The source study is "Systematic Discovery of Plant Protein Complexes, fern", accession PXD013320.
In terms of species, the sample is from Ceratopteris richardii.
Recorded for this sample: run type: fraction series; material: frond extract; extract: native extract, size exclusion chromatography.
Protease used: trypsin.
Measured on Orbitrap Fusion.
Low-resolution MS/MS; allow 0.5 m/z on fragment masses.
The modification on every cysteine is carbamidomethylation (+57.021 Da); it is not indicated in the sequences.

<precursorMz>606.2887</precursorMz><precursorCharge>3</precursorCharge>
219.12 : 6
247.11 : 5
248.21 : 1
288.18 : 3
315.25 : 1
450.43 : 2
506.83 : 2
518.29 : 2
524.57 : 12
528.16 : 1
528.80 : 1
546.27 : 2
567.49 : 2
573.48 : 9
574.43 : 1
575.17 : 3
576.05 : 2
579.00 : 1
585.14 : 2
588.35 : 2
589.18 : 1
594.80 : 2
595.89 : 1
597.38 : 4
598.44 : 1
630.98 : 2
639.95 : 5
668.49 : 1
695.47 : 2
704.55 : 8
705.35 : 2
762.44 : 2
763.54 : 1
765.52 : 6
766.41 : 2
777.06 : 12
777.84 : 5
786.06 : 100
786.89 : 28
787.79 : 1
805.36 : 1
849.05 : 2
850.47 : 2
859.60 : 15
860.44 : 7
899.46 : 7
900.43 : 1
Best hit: VFYEEHIHTDEEIR
Conf.: near certain
Other candidates: none
PTMs: none
Precursor mass error: +0.8 ppm
Explained intensity: 70%
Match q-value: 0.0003
Species: Ceratopteris richardii
Neutral mass: 1815.844 Da
Fragment annotation:
- 219.12: a2+
- 247.11: b2+
- 288.18: y2+
- 450.43: y7++
- 506.83: y8++
- 524.57: y12+++
- 573.48: y13+++
- 575.17: y9++
- 639.95: y10++
- 704.55: y11++
- 765.52: b12++
- 777.06: y12-H2O++
- 786.06: y12++
- 850.47: y13-H2O++
- 859.60: y13++
- 899.46: y7+
- 900.43: y7+ isotope